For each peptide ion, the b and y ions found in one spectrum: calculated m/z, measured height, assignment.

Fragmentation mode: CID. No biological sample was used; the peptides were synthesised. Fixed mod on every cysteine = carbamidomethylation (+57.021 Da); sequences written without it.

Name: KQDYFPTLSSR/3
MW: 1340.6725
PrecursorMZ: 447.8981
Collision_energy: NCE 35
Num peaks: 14
175.119 8 y1
330.687 69 y6²⁺
349.183 62 y3
390.190 15 b6²⁺
404.222 8 y7²⁺
440.714 15 b7²⁺
462.267 23 y4
497.256 38 b8²⁺
535.251 85 b4
540.772 8 b9²⁺
563.315 15 y5
607.296 15 y10²⁺
660.367 15 y6
682.320 100 b5

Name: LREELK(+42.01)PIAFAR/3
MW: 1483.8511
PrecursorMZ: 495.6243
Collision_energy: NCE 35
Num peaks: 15
270.192 1 b2
337.703 37 y6²⁺
393.224 5 y3
406.237 100 b6²⁺
422.756 3 y7²⁺
454.764 2 b7²⁺
464.262 8 y4
511.306 5 b8²⁺
546.824 5 b9²⁺
577.346 2 y5
620.358 1 b10²⁺
641.362 2 b5
674.398 55 y6
686.391 1 y11²⁺
811.467 18 b6

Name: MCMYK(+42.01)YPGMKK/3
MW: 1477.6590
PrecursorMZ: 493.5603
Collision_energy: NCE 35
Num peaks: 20
275.208 5 y2
280.665 12 y5²⁺
292.078 14 b2
362.197 4 y6²⁺
378.648 8 b5²⁺
406.248 1 y3
423.119 3 b3
447.249 8 y7²⁺
460.179 1 b6²⁺
463.270 4 y4
528.781 19 y8²⁺
560.323 42 y5
586.182 3 b4
594.301 66 y9²⁺
602.737 6 b9²⁺
674.317 100 y10²⁺
723.386 7 y6
756.288 23 b5
893.491 2 y7
919.351 5 b6

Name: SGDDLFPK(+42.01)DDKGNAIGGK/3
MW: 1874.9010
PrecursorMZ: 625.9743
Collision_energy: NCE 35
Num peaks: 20
260.088 4 b3
261.156 3 y3
374.240 1 y4
375.115 8 b4
430.235 3 y9²⁺
451.716 1 b8²⁺
488.199 17 b5
572.801 4 y11²⁺
616.341 4 y7
621.328 7 y12²⁺
635.267 4 b6
694.862 100 y13²⁺
744.436 3 y8
751.404 26 y14²⁺
808.918 30 y15²⁺
859.463 2 y9
865.405 1 b17²⁺
866.431 23 y16²⁺
894.942 5 y17²⁺
974.490 4 y10

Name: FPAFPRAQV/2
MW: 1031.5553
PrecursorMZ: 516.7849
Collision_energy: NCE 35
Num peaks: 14
245.128 25 b2
246.145 3 y2
316.166 21 b3
317.182 3 y3
358.698 4 b6²⁺
359.206 3 y6²⁺
394.216 13 b7²⁺
443.251 100 y8²⁺
473.283 1 y4
716.388 13 b6
717.404 55 y6
787.425 5 b7
788.441 45 y7
885.494 7 y8

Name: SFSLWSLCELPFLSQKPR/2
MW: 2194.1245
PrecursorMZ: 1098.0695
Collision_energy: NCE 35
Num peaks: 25
400.267 3 y3
528.325 2 y4
615.357 18 y5
621.303 3 b5
687.864 1 y11²⁺
708.335 2 b6
728.441 7 y6
744.406 2 y12²⁺
787.922 3 y13²⁺
821.419 2 b7
875.510 4 y7
880.961 14 y14²⁺
937.503 7 y15²⁺
972.562 100 y8
981.450 12 b8
1054.553 3 y17²⁺
1085.647 18 y9
1110.492 2 b9
1214.689 15 y10
1223.577 5 b10
1374.720 31 y11
1487.804 12 y12
1574.836 19 y13
1580.782 2 b13
1760.915 4 y14

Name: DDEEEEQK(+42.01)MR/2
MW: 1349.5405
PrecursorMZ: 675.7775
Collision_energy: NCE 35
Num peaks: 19
231.061 10 b2
306.159 60 y2
360.104 23 b3
431.708 4 y6²⁺
476.265 100 y3
489.146 43 b4
496.229 3 y7²⁺
560.751 28 y8²⁺
588.722 3 b9²⁺
604.324 98 y4
618.189 64 b5
733.366 83 y5
747.232 47 b6
862.409 87 y6
875.290 39 b7
991.451 49 y7
1045.396 70 b8
1120.494 2 y8
1176.436 65 b9

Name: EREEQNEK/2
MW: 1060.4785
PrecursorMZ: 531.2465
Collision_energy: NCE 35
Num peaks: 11
276.155 3 y2
324.153 8 y5²⁺
336.651 4 b5²⁺
390.198 22 y3
466.725 100 y7²⁺
518.257 10 y4
544.236 33 b4
672.295 15 b5
776.342 21 y6
786.338 40 b6
915.380 67 b7

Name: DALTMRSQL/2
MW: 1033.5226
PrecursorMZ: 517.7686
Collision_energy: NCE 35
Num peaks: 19
187.071 17 b2
260.160 5 y2
300.155 35 b3
344.676 2 b6²⁺
347.193 12 y3
368.195 3 y6²⁺
388.192 5 b7²⁺
401.203 35 b4
424.737 31 y7²⁺
452.221 87 b8²⁺
460.255 37 y8²⁺
503.294 42 y4
532.244 5 b5
634.334 50 y5
688.345 19 b6
735.382 100 y6
775.377 11 b7
848.466 14 y7
903.435 26 b8

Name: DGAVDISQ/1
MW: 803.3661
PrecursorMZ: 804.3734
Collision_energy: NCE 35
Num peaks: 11
234.108 2 y2
244.093 3 b3
343.161 9 b4
347.193 3 y3
458.188 16 b5
462.219 10 y4
561.288 8 y5
571.272 100 b6
632.325 2 y6
658.304 49 b7
689.346 3 y7